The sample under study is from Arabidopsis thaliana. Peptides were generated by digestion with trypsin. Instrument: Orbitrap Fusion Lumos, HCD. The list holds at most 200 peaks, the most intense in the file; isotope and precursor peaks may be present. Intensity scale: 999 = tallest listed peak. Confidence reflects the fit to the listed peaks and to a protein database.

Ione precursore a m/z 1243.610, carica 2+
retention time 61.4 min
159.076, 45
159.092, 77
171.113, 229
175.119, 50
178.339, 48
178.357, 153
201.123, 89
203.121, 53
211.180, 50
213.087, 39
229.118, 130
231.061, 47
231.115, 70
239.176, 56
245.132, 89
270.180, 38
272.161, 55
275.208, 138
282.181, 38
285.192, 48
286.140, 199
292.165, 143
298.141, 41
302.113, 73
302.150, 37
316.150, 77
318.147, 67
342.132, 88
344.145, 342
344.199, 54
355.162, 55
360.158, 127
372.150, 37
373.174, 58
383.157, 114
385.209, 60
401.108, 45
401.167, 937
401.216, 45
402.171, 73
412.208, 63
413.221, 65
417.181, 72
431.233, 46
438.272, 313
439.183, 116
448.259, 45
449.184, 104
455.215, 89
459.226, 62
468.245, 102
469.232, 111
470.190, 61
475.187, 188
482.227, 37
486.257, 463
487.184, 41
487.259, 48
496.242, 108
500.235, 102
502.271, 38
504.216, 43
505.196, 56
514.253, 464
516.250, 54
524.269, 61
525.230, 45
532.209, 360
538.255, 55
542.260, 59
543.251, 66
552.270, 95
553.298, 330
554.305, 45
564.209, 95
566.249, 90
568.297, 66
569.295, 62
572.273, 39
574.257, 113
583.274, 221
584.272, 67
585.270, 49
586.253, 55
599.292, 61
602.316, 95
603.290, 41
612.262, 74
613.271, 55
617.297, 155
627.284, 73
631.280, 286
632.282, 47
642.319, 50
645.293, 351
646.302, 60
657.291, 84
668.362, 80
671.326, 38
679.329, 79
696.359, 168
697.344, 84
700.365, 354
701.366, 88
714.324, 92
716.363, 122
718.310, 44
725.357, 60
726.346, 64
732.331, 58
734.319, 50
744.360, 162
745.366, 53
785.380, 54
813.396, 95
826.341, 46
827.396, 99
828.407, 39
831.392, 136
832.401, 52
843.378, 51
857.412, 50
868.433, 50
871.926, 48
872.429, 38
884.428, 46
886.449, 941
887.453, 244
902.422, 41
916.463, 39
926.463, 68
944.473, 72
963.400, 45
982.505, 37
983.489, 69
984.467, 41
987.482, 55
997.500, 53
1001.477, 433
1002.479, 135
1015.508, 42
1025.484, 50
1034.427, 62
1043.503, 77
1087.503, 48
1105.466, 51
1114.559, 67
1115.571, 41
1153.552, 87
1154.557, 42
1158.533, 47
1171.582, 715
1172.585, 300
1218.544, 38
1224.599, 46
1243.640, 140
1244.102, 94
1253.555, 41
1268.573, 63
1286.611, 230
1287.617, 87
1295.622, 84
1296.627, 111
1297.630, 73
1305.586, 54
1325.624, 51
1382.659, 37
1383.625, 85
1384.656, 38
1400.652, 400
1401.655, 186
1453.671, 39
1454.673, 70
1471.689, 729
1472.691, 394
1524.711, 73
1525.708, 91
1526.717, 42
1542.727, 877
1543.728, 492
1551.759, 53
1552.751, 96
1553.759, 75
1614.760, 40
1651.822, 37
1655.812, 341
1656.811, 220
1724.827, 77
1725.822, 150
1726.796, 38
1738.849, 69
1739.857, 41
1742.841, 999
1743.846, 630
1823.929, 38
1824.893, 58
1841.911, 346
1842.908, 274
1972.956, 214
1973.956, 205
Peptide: GIDDIMVSLAANDGIDWFDYKK
Conf.: 0.90
Runners-up: nothing close
PTMs: none | Theoretical neutral mass: 2485.1835 Da | Share of listed intensity explained: 69% | Measured neutral mass: 2485.205 Da | Stretches of unproven order: G1-I2
Fragment matches:
  275.208 y2
  438.272 y3
  553.298 y4
  700.365 y5
  886.449 y6
  1001.477 y7
  1114.559 y8
  1171.582 y9
  1286.611 y10
  1400.652 y11
  1471.689 y12
  1542.727 y13
  1655.812 y14
  1742.841 y15
  871.926 y15 2+
  1841.911 y16
  1972.956 y17
  171.113 b2
  286.140 b3
  401.167 b4
  514.253 b5
  645.293 b6
  744.360 b7
  831.392 b8
  944.473 b9
  1015.508 b10
  868.433 y6-H2O
  1383.625 y11-NH3
  1453.671 y12-H2O
  1454.673 y12-NH3
  1524.711 y13-H2O
  1525.708 y13-NH3
  1724.827 y15-H2O
  1725.822 y15-NH3
  1824.893 y16-NH3
  383.157 b4-H2O
  496.242 b5-H2O
  627.284 b6-H2O
  726.346 b7-H2O
  926.463 b9-H2O
  997.500 b10-H2O
  373.174 a4
  486.257 a5
  617.297 a6
  716.363 a7
  201.123 SL internal
  203.121 MV-CO internal
  229.118 ID internal
  231.061 DD internal
  231.115 MV internal
  245.132 IM internal
  272.161 SLA internal
  292.165 YK internal
  302.113 DW internal
  318.147 MVS internal
  344.145 IDD internal
  344.199 IMV internal
  360.158 DIM internal
  372.150 AAND internal
  431.233 IMVS internal
  449.184 DWF internal
  459.226 DIMV internal
  475.187 DDIM internal
  564.209 DWFD internal
  159.092 Imm-W
  402.171 b4 13C
  487.259 a5 13C
  554.305 y4 13C
  646.302 b6 13C
  701.366 y5 13C
  745.366 b7 13C
  832.401 b8 13C
  872.429 y15 2+ 13C
  887.453 y6 13C
  1002.479 y7 13C
  1115.571 y8 13C
  1172.585 y9 13C
  1287.617 y10 13C
  1401.655 y11 13C
  1472.691 y12 13C
  1526.717 y13-NH3 13C
  1543.728 y13 13C
  1656.811 y14 13C
  1743.846 y15 13C
  1842.908 y16 13C
  1973.956 y17 13C